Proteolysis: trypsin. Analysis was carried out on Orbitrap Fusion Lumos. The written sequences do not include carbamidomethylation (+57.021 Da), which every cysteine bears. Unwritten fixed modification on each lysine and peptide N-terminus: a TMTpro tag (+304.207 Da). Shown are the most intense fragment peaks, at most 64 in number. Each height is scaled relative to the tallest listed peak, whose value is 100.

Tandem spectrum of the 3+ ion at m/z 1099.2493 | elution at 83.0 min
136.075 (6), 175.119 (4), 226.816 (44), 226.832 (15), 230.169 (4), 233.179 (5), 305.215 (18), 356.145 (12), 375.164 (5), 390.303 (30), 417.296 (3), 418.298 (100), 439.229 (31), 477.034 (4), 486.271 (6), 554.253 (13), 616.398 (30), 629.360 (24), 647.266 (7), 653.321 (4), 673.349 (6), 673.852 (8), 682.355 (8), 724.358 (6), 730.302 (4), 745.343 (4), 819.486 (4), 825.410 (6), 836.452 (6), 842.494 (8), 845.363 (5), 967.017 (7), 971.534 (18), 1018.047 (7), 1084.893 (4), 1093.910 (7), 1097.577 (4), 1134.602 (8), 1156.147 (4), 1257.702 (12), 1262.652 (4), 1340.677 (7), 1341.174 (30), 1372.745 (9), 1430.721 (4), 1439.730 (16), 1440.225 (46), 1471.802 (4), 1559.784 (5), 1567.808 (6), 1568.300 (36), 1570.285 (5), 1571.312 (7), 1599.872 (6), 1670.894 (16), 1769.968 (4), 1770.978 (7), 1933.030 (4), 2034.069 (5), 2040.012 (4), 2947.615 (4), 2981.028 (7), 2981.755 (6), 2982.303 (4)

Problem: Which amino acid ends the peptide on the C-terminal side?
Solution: That is arginine (R).

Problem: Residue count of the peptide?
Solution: Length: 23 residues.

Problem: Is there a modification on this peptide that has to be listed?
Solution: No modifications to list.

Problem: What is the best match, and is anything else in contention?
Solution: LPTPEEYQTYVAQVDKTAVDTYR - 0.99

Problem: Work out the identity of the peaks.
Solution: 136.075 [imm. Y]; 175.119 [y1]; 305.215 [whole tag]; 356.145 [int(PEE)]; 390.303 [a1]; 418.298 [b1]; 439.229 [y3]; 554.253 [y4]; 616.398 [b3]; 629.360 [y8++]; 647.266 [int(PEEYQ)]; 653.321 [y5]; 724.358 [y6]; 825.410 [y7]; 842.494 [b5]; 967.017 [y14++]; 971.534 [b6]; 1134.602 [b7]; 1257.702 [y8]; 1262.652 [b8]; 1340.677 [y20++]; 1372.745 [y9]; 1430.721 [y22-H2O++]; 1439.730 [y22++]; 1440.225 [y22++ isotope]; 1471.802 [y10]; 1599.872 [y11]; 1670.894 [y12]; 1769.968 [y13]; 1770.978 [y13 isotope]; 1933.030 [y14]; 2034.069 [y15]

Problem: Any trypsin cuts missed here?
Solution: Yes; the enzyme missed 1, after K16.

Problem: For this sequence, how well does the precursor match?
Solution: The theoretical m/z is 1099.2496, which gives an error of -0.3 ppm.

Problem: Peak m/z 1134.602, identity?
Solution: Ion b7 is the peak at m/z 1134.602: the first 7 residues (LPTPEEY), charge 1+.